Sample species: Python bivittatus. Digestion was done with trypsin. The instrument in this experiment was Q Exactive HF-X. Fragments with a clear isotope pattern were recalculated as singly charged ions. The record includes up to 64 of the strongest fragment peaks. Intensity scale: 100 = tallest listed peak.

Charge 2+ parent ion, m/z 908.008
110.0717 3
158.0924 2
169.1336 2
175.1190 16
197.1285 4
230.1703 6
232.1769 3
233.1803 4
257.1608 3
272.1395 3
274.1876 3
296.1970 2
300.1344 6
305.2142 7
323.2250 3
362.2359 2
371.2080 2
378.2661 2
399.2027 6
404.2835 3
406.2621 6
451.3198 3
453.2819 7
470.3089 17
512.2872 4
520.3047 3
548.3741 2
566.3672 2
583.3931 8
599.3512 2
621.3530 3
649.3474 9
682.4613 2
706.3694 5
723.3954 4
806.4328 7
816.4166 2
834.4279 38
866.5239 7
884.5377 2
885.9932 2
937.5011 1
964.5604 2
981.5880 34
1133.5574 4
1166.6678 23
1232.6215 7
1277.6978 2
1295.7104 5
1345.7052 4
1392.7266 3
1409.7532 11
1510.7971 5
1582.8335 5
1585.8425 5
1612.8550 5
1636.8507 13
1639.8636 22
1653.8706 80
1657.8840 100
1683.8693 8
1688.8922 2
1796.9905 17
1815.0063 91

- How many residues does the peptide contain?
  13 residues in total.

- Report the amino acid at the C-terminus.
  Arginine (R)

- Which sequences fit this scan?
  (tmtpro)-TNEGQPW(ox)VLPVVR
P(correct): 85%
Next best: none of these (prob. 15%)

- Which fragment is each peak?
  175.1190 is y1, 274.1876 is y2, 470.3089 is y4, 583.3931 is y5, 682.4613 is y6, 884.5377 is y7, 981.5880 is y8, 1166.6678 is y10, 1295.7104 is y11, 1409.7532 is y12, 406.2621 is b1, 520.3047 is b2, 649.3474 is b3, 706.3694 is b4, 834.4279 is b5, 1133.5574 is b7, 1232.6215 is b8, 1345.7052 is b9, 158.0924 is y1-NH3, 257.1608 is y2-NH3, 453.2819 is y4-NH3, 566.3672 is y5-NH3, 964.5604 is y8-NH3, 1277.6978 is y11-H2O, 1392.7266 is y12-NH3, 816.4166 is b5-H2O, 378.2661 is a1, 621.3530 is a3, 806.4328 is a5, 1815.0063 is prec, 296.1970 is int PVV, 399.2027 is int PW(ox)V, 512.2872 is int PW(ox)VL, 305.2142 is tag ion

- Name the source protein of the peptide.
  Aspartate aminotransferase (GOT1, A0A9F2N4W2), residues 45 to 57.

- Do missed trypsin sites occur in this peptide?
  Count: 0.

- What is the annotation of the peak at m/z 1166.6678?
  The identity of the m/z 1166.6678 peak is y10: the last 10 residues (GQPWVLPVVR), charge 1+.